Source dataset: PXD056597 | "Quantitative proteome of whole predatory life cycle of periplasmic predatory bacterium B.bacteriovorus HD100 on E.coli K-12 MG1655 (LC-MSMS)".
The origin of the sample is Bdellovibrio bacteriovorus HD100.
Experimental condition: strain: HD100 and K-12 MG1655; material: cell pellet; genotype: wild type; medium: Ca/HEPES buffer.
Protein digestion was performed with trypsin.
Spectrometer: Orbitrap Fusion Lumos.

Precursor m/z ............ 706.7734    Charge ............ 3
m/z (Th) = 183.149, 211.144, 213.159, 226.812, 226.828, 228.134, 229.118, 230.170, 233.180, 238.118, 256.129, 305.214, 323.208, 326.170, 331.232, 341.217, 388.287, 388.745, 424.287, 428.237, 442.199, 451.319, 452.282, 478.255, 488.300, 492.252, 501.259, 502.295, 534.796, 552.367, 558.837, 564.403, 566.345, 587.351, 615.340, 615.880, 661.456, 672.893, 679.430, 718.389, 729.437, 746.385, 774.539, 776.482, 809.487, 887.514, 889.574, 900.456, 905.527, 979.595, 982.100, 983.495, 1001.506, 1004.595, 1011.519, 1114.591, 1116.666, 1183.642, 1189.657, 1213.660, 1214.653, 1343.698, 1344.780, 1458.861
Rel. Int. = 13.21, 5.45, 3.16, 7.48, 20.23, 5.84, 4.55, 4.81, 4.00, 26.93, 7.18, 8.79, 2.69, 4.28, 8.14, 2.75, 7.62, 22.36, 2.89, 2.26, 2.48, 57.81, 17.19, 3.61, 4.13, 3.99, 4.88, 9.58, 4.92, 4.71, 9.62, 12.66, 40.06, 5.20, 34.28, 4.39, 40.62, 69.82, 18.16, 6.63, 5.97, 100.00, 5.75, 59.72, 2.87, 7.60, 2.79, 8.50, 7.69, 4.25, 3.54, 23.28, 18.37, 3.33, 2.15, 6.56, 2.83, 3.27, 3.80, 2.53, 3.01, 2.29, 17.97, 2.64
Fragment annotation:
| m/z | ion |
|---|---|
| 451.32 | y1 |
| 564.40 | y2 |
| 661.46 | y3 |
| 331.23 | y3^2 |
| 774.54 | y4 |
| 889.57 | y5 |
| 502.30 | b6^2 |
| 1116.67 | b7 |
| 558.84 | b7^2 |
| 1344.78 | b9 |
| 672.89 | b9^2 |
| 729.44 | b10^2 |
| 326.17 | int(DIP) |
| 305.21 | tag ion |
Assignment: [TMTpro]-DRNLSLILDIPLK[TMTpro]
Conf.: 99%
Mods: a TMTpro tag on the N-terminus and a TMTpro tag on K13; Chemical formula: C84[13C]14H170N20[15N]4O26; Error: -4.0 ppm; Bond coverage: 7 of 12; Taxon: Bdellovibrio bacteriovorus
Probably mixed in: [TMTpro]-FYMPGTLVEPLDK[TMTpro], charge 3, m/z 706.73; its peaks: y2 566.35, y3 679.43, b3 746.39, y4 776.48, b5 900.46, y5 905.53, b6 1001.51, y6 1004.60, b7 1114.59, b8 1213.66